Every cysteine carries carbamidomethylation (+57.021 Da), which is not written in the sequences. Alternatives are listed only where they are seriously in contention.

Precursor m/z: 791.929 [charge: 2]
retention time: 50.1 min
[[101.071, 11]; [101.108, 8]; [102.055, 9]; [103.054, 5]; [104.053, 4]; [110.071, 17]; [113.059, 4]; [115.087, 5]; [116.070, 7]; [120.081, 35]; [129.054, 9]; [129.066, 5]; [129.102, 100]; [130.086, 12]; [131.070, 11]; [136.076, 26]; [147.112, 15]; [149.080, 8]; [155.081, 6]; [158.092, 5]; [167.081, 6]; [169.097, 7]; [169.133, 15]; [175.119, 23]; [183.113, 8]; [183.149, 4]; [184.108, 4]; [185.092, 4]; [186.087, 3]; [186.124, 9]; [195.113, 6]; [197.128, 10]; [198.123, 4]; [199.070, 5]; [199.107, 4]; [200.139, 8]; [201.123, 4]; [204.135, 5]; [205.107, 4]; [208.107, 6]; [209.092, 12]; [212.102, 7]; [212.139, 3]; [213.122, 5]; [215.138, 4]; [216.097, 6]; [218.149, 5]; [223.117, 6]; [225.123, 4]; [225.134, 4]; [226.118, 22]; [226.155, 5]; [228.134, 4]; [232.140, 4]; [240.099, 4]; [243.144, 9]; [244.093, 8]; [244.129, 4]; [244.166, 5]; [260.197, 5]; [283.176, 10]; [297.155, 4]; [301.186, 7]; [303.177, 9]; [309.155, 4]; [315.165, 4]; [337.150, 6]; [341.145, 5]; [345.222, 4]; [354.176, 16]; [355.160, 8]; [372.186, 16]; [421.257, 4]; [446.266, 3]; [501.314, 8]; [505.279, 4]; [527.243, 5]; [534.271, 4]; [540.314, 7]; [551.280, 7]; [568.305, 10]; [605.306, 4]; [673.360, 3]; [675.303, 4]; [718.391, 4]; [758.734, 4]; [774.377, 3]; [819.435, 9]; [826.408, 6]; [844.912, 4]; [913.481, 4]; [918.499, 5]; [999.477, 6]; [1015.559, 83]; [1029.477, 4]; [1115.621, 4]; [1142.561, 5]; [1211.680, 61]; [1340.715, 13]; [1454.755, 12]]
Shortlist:
- KNEPVPVTLAMVER	fairly high
Modified residues: none | Chemical formula: C69H119N19O21S | Calculated mass: 1581.8549 Da | Intensity explained: 37% | Backbone bonds with an ion: 10 of 13 | Protein's organism: Mus musculus | Order not fixed by the main ion series: P4-V5, M11-E13
Ions assigned:
- a1, 101.11
- Imm-E, 102.06
- Imm-M, 104.05
- y1-NH3, 158.09
- y1, 175.12
- b2-H2O, 225.13
- b2-NH3, 226.12
- b2, 243.14
- int NEP, 341.15
- b3-H2O, 354.18
- b3-NH3, 355.16
- b3, 372.19
- y4, 534.27
- a5, 540.31
- b5-NH3, 551.28
- b5, 568.31
- y5, 605.31
- y6, 718.39
- y7, 819.44
- y8, 918.50
- y9, 1015.56
- y11, 1211.68
- y12, 1340.72
- y13, 1454.76

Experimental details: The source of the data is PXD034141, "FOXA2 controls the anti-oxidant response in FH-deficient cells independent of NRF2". The sample under study is from Mus musculus. Conditions of this sample: strain: Fh1-/- clone 1 cell line; material: cells; genotype: Fh1 knockout; time: 48 hours culture; extract: RIME immunoprecipitation, on-bead tryptic digest. Digestion: trypsin. Spectra from Q Exactive HF, fragmentation method HCD.